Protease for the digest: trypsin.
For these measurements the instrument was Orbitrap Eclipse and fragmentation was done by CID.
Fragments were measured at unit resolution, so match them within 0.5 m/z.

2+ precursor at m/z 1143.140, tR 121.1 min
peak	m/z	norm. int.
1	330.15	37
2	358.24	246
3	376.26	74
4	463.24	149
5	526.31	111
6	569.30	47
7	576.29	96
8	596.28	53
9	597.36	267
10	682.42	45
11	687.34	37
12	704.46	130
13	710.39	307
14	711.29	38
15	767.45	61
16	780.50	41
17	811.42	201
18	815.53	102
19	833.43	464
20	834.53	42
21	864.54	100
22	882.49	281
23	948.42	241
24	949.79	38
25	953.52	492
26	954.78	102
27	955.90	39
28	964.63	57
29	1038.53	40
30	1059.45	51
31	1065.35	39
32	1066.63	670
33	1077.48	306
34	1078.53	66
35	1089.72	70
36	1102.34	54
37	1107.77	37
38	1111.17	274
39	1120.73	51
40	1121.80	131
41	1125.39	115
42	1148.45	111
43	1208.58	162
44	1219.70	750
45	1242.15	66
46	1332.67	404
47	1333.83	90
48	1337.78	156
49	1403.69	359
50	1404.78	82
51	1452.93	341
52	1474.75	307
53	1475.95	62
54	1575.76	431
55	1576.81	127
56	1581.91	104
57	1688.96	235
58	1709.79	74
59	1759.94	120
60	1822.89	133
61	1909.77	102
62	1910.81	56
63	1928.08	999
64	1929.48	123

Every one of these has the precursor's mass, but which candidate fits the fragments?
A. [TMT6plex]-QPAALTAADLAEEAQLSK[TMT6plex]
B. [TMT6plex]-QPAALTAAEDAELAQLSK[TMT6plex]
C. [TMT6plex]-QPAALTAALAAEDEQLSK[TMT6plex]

The peptide is [TMT6plex]-QPAALTAALAAEDEQLSK[TMT6plex] (C). The b and y ion matches total 23 for A, 23 for B and 32 for C.

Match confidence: 99%
Fragment matches: 330.15 is a(1) | 358.24 is b(1) or y(1)-H2O | 376.26 is y(1) | 463.24 is y(2) | 526.31 is b(3) | 569.30 is a(4) | 576.29 is y(3) | 597.36 is b(4) | 682.42 is a(5) | 687.34 is y(4)-NH3 | 704.46 is y(4) | 710.39 is b(5) | 711.29 is b(5) iso1 | 811.42 is b(6) | 815.53 is y(5)-H2O | 833.43 is y(5) | 834.53 is y(5) iso1 | 864.54 is b(7)-H2O | 882.49 is b(7) | 948.42 is y(6) | 953.52 is b(8) | 964.63 is y(17) 2+ | 1038.53 is a(9) | 1059.45 is y(7)-H2O | 1066.63 is b(9) | 1077.48 is y(7) | 1078.53 is y(7) iso1 | 1120.73 is b(10)-NH3 | 1148.45 is y(8) | 1208.58 is b(11) | 1219.70 is y(9) | 1332.67 is y(10) | 1333.83 is y(10) iso1 | 1337.78 is b(12) | 1403.69 is y(11) | 1404.78 is y(11) iso1 | 1452.93 is b(13) | 1474.75 is y(12) | 1475.95 is y(12) iso1 | 1575.76 is y(13) | 1576.81 is y(13) iso1 | 1581.91 is b(14) | 1688.96 is y(14) | 1709.79 is b(15) | 1759.94 is y(15) | 1822.89 is b(16) | 1928.08 is y(17)